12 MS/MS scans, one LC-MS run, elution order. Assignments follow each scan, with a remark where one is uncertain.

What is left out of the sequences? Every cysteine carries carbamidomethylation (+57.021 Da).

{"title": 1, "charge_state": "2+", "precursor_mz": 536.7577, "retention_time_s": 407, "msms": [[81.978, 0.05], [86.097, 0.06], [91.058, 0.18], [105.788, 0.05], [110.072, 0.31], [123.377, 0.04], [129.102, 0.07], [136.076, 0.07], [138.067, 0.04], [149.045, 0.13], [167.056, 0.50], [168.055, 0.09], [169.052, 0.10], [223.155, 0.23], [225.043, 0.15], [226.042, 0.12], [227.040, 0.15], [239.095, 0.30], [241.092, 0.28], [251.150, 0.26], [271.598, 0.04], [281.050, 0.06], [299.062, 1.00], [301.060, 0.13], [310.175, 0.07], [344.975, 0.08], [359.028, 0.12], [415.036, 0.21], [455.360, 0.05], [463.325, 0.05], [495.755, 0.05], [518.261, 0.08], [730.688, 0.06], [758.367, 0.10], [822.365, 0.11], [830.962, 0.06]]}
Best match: HLSPSQM(+15.99)EK
Conf.: 0.60
Peak identities: 86.097 L/I immonium, 110.072 H immonium, 129.102 y1-H2O, 223.155 a2, 251.150 b2, 758.367 y7-CH4SO, 822.365 y7

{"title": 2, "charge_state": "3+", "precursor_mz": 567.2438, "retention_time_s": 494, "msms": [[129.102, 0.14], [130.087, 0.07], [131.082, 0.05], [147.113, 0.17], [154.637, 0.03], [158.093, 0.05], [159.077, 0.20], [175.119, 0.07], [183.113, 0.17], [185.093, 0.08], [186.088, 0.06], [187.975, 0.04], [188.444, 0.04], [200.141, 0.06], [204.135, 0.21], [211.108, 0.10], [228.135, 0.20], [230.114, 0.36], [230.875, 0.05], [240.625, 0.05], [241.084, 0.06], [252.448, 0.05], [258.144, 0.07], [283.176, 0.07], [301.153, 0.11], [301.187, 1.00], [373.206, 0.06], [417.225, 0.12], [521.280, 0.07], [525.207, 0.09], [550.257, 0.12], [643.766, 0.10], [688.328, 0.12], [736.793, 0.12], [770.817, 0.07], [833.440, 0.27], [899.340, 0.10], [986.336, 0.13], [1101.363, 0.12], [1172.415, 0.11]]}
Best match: LNADSDDGSHGSQDPGK
Conf.: 0.90
Modified residues: none
Monoisotopic mass: 1698.7081 Da
Precursor error: +0.8 ppm
Matched intensity: 48%
Peak identities: 129.102 y1-H2O, 130.087 y1-NH3, 147.113 y1, 158.093 int NA-CO, 186.088 int NA, 200.141 a2, 204.135 y2, 211.108 b2-NH3, 228.135 b2, 283.176 y3-H2O, 301.187 y3, 643.766 y13++, 688.328 y7, 736.793 y15++

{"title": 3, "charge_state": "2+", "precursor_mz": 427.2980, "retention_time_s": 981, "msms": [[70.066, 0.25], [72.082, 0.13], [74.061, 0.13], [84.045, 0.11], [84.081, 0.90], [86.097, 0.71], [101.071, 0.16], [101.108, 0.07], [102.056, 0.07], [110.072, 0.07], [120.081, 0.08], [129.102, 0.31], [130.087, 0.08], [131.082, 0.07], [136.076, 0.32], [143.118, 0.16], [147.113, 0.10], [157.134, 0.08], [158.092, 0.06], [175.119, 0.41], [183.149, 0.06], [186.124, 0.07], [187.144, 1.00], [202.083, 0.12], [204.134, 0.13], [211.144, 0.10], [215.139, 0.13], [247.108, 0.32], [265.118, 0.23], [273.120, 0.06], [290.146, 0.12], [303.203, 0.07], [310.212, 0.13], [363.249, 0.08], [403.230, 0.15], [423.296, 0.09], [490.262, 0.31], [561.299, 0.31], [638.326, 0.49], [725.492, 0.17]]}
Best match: KPLVIVGK
Conf.: 0.99
Modified residues: none
Monoisotopic mass: 852.5797 Da
Precursor error: +2.1 ppm
Matched intensity: 40%
Peak identities: 70.066 P immonium, 72.082 V immonium, 84.081 K-NH3 immonium, 86.097 L/I immonium, 101.108 a1, 129.102 y1-H2O, 130.087 y1-NH3, 147.113 y1, 186.124 y2-H2O, 204.134 y2, 211.144 b4-NH3++, 303.203 y3, 310.212 int PLV, 363.249 y7++, 423.296 int PLVI, 725.492 y7

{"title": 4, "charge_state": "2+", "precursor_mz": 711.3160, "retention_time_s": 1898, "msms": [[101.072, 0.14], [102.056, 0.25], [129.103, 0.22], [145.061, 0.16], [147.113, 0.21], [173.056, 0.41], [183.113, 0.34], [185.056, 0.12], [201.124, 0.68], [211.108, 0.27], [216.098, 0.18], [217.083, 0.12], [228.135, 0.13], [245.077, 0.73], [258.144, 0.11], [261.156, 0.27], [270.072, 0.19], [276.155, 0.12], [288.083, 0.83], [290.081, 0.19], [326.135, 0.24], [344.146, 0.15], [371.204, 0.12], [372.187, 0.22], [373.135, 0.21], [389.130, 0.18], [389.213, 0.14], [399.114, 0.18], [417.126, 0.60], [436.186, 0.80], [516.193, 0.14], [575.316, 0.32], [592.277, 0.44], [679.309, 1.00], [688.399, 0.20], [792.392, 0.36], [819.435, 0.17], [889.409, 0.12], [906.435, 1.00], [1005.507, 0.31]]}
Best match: DGDEVNLSGVCEK
Conf.: 0.99
Modified residues: only the fixed ones
Monoisotopic mass: 1420.6140 Da
Precursor error: +2.4 ppm
Matched intensity: 83%
Peak identities: 102.056 E immonium, 129.103 y1-H2O, 145.061 a2, 147.113 y1, 173.056 b2, 183.113 int LS-H2O, 201.124 int LS, 217.083 int DE-CO, 228.135 int NL, 245.077 int DE, 258.144 y2-H2O, 270.072 b3-H2O, 276.155 y2, 288.083 b3, 290.081 int CE, 326.135 int DEV-H2O, 344.146 int DEV, 372.187 int NLSG, 389.130 a4, 399.114 b4-H2O, 417.126 b4, 436.186 y3, 516.193 b5, 592.277 y5, 679.309 y6, 792.392 y7, 889.409 y8-NH3, 906.435 y8, 1005.507 y9

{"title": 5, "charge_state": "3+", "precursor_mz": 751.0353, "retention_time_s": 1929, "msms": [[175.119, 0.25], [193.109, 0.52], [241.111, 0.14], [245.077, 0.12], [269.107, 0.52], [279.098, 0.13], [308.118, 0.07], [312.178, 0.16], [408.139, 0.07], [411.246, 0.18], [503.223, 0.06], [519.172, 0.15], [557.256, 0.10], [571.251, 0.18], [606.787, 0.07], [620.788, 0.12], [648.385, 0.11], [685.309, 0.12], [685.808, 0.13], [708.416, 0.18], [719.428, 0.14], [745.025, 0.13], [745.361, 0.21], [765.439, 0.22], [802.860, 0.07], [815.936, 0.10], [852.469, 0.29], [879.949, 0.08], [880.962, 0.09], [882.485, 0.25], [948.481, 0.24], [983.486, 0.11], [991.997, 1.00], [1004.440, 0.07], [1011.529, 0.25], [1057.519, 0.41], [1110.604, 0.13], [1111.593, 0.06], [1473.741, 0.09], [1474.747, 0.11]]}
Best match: HMSHERPEHVEYAFLNVR
Conf.: 0.99
Modified residues: none
Monoisotopic mass: 2250.0753 Da
Precursor error: +3.9 ppm
Matched intensity: 65%
Peak identities: 175.119 y1, 241.111 a2, 269.107 b2, 571.251 b9++, 620.788 b10++, 648.385 y5, 685.309 b11++, 685.808 b11++ isotope, 719.428 y6, 745.025 precursor-H2O+++, 745.361 precursor-NH3+++, 879.949 y14++, 882.485 y7, 948.481 y15++, 983.486 y16-NH3++, 991.997 y16++, 1004.440 b8, 1011.529 y8, 1057.519 y17++, 1110.604 y9, 1473.741 y12, 1474.747 y12 isotope

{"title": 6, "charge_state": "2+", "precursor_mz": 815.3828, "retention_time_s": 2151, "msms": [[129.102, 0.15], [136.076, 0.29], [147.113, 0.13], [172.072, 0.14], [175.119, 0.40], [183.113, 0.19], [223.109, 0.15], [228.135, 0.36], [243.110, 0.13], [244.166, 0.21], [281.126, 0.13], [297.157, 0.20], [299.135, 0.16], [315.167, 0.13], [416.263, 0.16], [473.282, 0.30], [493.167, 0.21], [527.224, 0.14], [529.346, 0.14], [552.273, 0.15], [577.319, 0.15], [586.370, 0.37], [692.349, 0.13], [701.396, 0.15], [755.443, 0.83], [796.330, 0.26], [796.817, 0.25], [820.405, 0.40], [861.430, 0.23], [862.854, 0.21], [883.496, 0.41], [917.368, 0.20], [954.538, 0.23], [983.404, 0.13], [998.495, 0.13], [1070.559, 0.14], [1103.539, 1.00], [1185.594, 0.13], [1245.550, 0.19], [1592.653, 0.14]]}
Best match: NGGPSNPWGADSTEIK
Conf.: 0.90
Modified residues: none
Monoisotopic mass: 1628.7431 Da
Precursor error: +4.9 ppm
Matched intensity: 28%
Peak identities: 129.102 y1-H2O, 147.113 y1, 172.072 b2, 281.126 int PSN-H2O, 299.135 int PSN, 527.224 b6, 552.273 y10++, 577.319 y5, 692.349 y6, 820.405 y8, 1103.539 y10

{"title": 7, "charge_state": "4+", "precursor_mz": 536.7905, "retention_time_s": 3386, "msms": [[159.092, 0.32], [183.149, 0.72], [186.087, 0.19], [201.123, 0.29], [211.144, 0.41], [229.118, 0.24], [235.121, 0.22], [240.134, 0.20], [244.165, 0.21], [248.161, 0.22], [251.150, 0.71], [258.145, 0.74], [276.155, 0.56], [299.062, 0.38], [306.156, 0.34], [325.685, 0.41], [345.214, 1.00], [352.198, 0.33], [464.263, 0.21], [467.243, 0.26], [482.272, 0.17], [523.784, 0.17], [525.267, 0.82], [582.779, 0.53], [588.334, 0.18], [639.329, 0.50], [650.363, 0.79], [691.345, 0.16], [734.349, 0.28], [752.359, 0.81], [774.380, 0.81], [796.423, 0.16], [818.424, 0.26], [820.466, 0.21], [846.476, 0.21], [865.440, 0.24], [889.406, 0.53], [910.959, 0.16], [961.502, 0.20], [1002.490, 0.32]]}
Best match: LPLGQATIDHFMGLPAHPTK
Conf.: 0.99
Modified residues: none
Monoisotopic mass: 2143.1248 Da
Precursor error: +3.8 ppm
Matched intensity: 40%
Peak identities: 183.149 a2, 211.144 b2, 248.161 y2, 306.156 int PAH, 325.685 y6++, 345.214 y3, 464.263 y4-H2O, 482.272 y4, 523.784 b10++, 650.363 y6, 691.345 b13++, 774.380 y14-NH3++, 796.423 b15++, 818.424 y15++, 820.466 y8, 910.959 y17++

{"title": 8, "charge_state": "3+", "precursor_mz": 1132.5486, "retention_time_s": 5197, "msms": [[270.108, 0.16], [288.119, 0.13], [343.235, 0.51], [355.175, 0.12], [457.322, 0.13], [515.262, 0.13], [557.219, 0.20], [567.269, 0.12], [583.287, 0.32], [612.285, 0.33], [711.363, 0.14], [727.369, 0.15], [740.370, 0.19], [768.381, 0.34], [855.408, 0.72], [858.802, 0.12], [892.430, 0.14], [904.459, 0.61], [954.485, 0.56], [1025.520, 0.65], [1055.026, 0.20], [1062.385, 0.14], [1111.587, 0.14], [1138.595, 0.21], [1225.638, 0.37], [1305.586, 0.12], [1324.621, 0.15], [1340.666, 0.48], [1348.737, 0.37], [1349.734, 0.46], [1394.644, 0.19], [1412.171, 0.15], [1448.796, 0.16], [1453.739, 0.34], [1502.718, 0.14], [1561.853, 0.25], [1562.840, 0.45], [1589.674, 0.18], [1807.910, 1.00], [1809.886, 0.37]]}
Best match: ASEANTDDEEILSNVPAWLDSIAVSGVGHNER
Conf.: 0.90
Modified residues: none
Monoisotopic mass: 3394.5913 Da
Precursor error: +9.6 ppm
Matched intensity: 59%
Peak identities: 270.108 b3-H2O, 288.119 b3, 355.175 int PAW, 557.219 b6-NH3, 583.287 int PAWLD, 612.285 y5, 727.369 y14++, 768.381 y7, 855.408 y8, 904.459 y17++, 954.485 y9, 1025.520 y10, 1062.385 b10, 1138.595 y11, 1225.638 y12, 1340.666 y13, 1453.739 y14, 1807.910 y17

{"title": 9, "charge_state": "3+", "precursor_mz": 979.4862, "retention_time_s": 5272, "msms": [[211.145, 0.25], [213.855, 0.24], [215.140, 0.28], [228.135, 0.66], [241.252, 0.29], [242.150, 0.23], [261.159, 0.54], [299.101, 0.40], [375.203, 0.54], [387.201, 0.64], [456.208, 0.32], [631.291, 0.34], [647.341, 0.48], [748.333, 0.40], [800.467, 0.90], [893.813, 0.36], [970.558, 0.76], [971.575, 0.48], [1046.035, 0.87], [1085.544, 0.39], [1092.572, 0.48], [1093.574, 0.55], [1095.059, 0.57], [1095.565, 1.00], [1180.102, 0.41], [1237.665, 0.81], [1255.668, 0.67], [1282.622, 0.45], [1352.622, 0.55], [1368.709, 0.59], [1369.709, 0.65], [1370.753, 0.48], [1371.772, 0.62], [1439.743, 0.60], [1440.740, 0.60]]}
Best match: DSNFNGIVDLVEGHALYYEGEGGLIVR
Conf.: 0.60
Peak identities: 228.135 int GGL, 299.101 b3-H2O, 748.333 b7, 800.467 y8, 1092.572 y10, 1093.574 y10 isotope, 1095.059 y20++, 1095.565 y20++ isotope, 1180.102 y22++, 1368.709 y12, 1369.709 y12 isotope, 1439.743 y13, 1440.740 y13 isotope

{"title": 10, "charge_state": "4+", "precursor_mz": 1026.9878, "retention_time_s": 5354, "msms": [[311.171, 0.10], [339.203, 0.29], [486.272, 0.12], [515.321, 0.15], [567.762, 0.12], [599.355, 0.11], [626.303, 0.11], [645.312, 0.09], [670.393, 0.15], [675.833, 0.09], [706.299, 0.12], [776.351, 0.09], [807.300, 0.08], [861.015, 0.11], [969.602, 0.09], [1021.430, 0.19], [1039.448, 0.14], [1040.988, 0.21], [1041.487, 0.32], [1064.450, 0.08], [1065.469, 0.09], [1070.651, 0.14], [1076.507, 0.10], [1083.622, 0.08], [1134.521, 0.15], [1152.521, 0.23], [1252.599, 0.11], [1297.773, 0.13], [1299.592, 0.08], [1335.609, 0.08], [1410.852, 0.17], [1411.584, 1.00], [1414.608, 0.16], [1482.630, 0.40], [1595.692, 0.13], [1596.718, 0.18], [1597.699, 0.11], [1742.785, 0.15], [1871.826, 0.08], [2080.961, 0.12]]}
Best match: LTDAGAMDYTIVVSATASDAAPLQFLAPYSGCAMGEHFR
Conf.: 0.90
Modified residues: only the fixed ones
Monoisotopic mass: 4103.9067 Da
Precursor error: +3.7 ppm
Matched intensity: 65%
Peak identities: 339.203 int PLQ, 486.272 int PLQF, 599.355 int PLQFL, 645.312 y5, 670.393 int PLQFLA, 706.299 y12++, 776.351 y6, 1021.430 b10-H2O, 1039.448 b10, 1040.988 y18++, 1041.487 y18++ isotope, 1064.450 y9, 1076.507 y19++, 1134.521 b11-H2O, 1152.521 b11, 1411.584 y12, 1482.630 y13, 1595.692 y14, 1742.785 y15, 2080.961 y18

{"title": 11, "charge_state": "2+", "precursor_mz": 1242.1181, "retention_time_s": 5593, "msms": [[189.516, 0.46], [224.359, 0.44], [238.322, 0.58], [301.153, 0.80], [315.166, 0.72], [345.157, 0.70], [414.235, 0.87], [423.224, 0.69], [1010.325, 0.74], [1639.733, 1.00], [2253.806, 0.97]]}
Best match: LSNVVIAFAENVETAENCVFEK
Conf.: 0.60
Peak identities: 301.153 int SNV, 315.166 b3, 414.235 b4, 423.224 y3, 1639.733 y14

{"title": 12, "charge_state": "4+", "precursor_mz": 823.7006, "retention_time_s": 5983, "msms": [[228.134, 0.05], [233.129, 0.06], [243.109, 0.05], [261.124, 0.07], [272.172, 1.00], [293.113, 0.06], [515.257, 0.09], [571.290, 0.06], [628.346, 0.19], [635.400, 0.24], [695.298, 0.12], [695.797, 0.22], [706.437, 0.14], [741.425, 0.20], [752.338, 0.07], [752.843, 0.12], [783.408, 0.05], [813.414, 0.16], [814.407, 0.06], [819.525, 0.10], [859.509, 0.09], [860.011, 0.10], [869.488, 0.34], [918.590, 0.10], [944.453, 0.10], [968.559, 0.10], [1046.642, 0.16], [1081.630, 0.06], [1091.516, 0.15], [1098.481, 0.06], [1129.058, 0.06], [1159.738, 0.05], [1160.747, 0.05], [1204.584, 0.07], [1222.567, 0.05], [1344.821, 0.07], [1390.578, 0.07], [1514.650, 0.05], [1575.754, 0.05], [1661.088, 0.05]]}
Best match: GRDEIIEMFLNQQPYLNAIQVLAPHLLR
Conf.: 0.90
Modified residues: none
Monoisotopic mass: 3290.7598 Da
Precursor error: +4.1 ppm
Matched intensity: 33%
Peak identities: 571.290 b5, 635.400 y5, 706.437 y6, 813.414 b7, 819.525 y7, 859.509 y15++, 860.011 y15++ isotope, 918.590 y8, 944.453 b8, 1046.642 y9, 1091.516 b9, 1159.738 y10, 1160.747 y10 isotope, 1204.584 b10, 1344.821 y12

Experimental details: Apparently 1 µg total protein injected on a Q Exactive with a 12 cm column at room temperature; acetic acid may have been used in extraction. Proteins were proteolysed with trypsin. Fragmentation | HCD.